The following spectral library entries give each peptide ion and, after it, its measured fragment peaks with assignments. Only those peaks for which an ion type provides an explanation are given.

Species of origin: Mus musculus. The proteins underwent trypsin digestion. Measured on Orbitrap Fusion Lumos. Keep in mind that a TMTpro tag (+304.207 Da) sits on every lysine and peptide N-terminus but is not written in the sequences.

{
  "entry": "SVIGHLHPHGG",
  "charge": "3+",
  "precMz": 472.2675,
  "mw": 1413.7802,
  "peaks": [[110.071,1.00,"imm(H)"],[167.092,0.08,"GH-CO internal"],[195.087,0.11,"GH internal"],[207.123,0.24,"HP-CO internal"],[223.155,0.07,"HL-CO internal"],[235.118,0.34,"HP internal"],[251.150,0.08,"HL internal"],[270.119,0.31,"y(3)"],[305.214,0.16,"intact tag"],[349.161,0.21,"y(4)-H2O"],[364.251,0.04,"a(1)"],[367.172,0.26,"y(4)"],[392.246,0.50,"b(1)"],[445.230,0.11,"GHLH internal"],[463.319,0.14,"a(2)"],[491.313,0.64,"b(2)"],[504.230,0.05,"y(5)"],[604.398,0.22,"b(3)"],[617.314,0.08,"y(6)"],[661.418,0.66,"b(4)"],[754.372,0.06,"y(7)"],[770.483,0.32,"a(5)"],[798.477,0.45,"b(5)"],[811.393,0.12,"y(8)"],[911.561,0.20,"b(6)"],[1020.625,0.09,"a(7)"],[1048.621,0.08,"b(7)"]]
}
Confidence in the match: high, 99%

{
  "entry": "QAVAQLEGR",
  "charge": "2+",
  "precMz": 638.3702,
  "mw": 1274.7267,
  "peaks": [[112.087,0.08,"imm(R-NH3)"],[158.092,0.21,"y(1)-NH3"],[175.118,0.66,"y(1)"],[215.113,0.13,"y(2)-NH3"],[232.140,1.00,"y(2)"],[305.214,0.35,"intact tag"],[361.182,0.13,"y(3)"],[433.272,0.63,"b(1)"],[474.266,0.13,"y(4)"],[476.315,0.09,"a(2)"],[504.308,0.46,"b(2)"],[575.381,0.07,"a(3)"],[602.325,0.10,"y(5)"],[603.378,0.58,"b(3)"],[673.361,0.28,"y(6)"],[674.414,0.45,"b(4)"],[772.428,0.22,"y(7)"],[802.472,0.64,"b(5)"],[843.465,0.63,"y(8)"],[915.554,0.25,"b(6)"],[1044.590,0.41,"b(7)"]]
}
Confidence in the match: high, 99%

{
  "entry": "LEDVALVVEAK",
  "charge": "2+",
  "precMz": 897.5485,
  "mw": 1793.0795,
  "peaks": [[185.128,0.10,"AL internal"],[305.214,0.48,"intact tag"],[390.304,0.23,"a(1)"],[418.298,0.47,"b(1)"],[451.319,0.55,"y(1)"],[522.357,0.47,"y(2)"],[547.338,0.19,"b(2)"],[651.399,0.38,"y(3)"],[662.368,0.81,"b(3)"],[750.467,0.75,"y(4)"],[761.436,0.42,"b(4)"],[832.473,0.90,"b(5)"],[849.534,0.19,"y(5)"],[945.557,1.00,"b(6)"],[1033.662,0.13,"y(7)"],[1044.623,0.71,"b(7)"],[1143.693,0.29,"b(8)"],[1272.736,0.13,"b(9)"]]
}
Confidence in the match: high, 99%

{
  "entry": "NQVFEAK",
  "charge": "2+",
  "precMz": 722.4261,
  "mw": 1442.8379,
  "peaks": [[305.214,0.51,"intact tag"],[419.257,0.66,"b(1)"],[451.319,0.72,"y(1)"],[522.356,0.72,"y(2)"],[547.315,0.81,"b(2)"],[618.386,0.23,"a(3)"],[646.383,0.94,"b(3)"],[651.400,0.58,"y(3)"],[765.455,0.18,"a(4)"],[793.450,0.44,"b(4)"],[798.466,1.00,"y(4)"],[897.534,0.28,"y(5)"],[922.492,0.96,"b(5)"],[993.529,0.51,"b(6)"],[1025.595,0.23,"y(6)"]]
}
Confidence in the match: high, 99%